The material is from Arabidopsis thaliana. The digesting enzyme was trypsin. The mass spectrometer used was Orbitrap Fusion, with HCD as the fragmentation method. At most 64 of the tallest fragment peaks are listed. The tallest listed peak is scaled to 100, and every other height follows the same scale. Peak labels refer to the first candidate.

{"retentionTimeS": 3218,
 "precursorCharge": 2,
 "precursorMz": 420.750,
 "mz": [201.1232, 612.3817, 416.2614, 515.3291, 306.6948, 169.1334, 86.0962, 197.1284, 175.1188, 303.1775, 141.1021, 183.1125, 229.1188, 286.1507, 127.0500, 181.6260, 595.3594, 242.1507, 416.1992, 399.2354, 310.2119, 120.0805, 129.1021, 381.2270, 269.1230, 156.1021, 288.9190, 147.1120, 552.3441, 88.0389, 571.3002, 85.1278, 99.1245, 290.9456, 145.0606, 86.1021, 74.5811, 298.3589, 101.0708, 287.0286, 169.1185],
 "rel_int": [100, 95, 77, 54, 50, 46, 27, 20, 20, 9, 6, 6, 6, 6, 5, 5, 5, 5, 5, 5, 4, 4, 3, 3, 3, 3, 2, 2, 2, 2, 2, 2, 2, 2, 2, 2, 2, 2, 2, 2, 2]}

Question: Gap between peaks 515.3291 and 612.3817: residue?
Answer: The gap equals 97.0526 and corresponds to proline (P), which has a residue mass of 97.0528.

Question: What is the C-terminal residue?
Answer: Residue: arginine (R).

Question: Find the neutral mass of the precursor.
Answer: The expression (m/z − 1.00728) × 2 evaluates to 839.485 Da.

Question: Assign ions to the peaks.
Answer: 175.1188: y1 +R | 303.1775: y2 +Q | 416.2614: y3 +L | 515.3291: y4 +V | 612.3817: y5 +P | 306.6948: y5^2 | 229.1188: b2 +DL | 286.1507: y2-17 | 399.2354: y3-17 | 595.3594: y5-17 | 88.0389: a1 | 201.1232: a2 | 169.1334: int PV-28 | 197.1284: int PV | 242.1507: int LQ | 310.2119: int LPV | 86.0962: immonium L/I | 101.0708: immonium Q

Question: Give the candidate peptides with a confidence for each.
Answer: DLPVLQR [fairly confident, 95%]

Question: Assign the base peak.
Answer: m/z 201.1232 is due to a2, that is, the first 2 residues (DL), charge 1+, minus CO.

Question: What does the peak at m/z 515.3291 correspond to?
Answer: It is y4 at m/z 515.3291: the last 4 residues (VLQR), charge 1+.